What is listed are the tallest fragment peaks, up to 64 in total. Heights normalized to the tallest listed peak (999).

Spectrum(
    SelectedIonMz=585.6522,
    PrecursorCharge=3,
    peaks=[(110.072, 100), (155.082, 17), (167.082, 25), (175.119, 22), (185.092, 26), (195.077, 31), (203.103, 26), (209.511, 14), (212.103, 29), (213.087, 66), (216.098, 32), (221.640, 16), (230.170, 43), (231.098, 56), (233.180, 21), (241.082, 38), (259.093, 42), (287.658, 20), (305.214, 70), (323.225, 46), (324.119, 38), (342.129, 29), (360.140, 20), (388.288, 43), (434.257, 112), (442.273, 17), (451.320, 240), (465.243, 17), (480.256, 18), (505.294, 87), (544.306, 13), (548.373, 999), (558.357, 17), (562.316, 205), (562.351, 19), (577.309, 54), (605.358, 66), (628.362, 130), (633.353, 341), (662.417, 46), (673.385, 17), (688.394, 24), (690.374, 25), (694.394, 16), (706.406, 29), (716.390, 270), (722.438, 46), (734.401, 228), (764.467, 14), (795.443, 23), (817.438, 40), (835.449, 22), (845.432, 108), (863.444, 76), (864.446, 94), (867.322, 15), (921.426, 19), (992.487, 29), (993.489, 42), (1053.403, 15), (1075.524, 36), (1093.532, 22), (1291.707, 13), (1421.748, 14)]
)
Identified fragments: 451.320 [y1 +K[TMTpro]], 548.373 [y2 +P], 662.417 [y3 +N], 434.257 [b1 +[TMTpro]-E], 505.294 [b2 +A], 562.316 [b3 +G], 633.353 [b4 +A], 734.401 [b5 +T], 863.444 [b6 +E], 992.487 [b7 +E], 1093.532 [b8 +T], 544.306 [b3-H2O], 716.390 [b5-H2O], 845.432 [b6-H2O], 1075.524 [b8-H2O], 605.358 [a4], 706.406 [a5], 835.449 [a6], 203.103 [int TE-CO], 212.103 [int NP], 213.087 [int TE-H2O], 216.098 [int TN], 231.098 [int TE], 241.082 [int EE-H2O], 259.093 [int EE], 342.129 [int TEE-H2O], 360.140 [int TEE], 305.214 [tag ion]
Best candidate: [TMTpro]-EAGATEETNPK[TMTpro]
Posterior probability: 0.99
Matched intensity: 74%; Backbone bonds with an ion: 10 of 10; Organism: Python bivittatus

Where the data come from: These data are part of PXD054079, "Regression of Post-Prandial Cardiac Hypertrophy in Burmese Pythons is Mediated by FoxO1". The sample was sourced from Python bivittatus. Experimental condition: material: heart ventricle tissue; mixed: pooled feeding timepoints (TMT multiplex). Protease for the digest: trypsin. What were the spectra measured on? Q Exactive HF-X. Note that fragments of known charge are reported as if singly charged.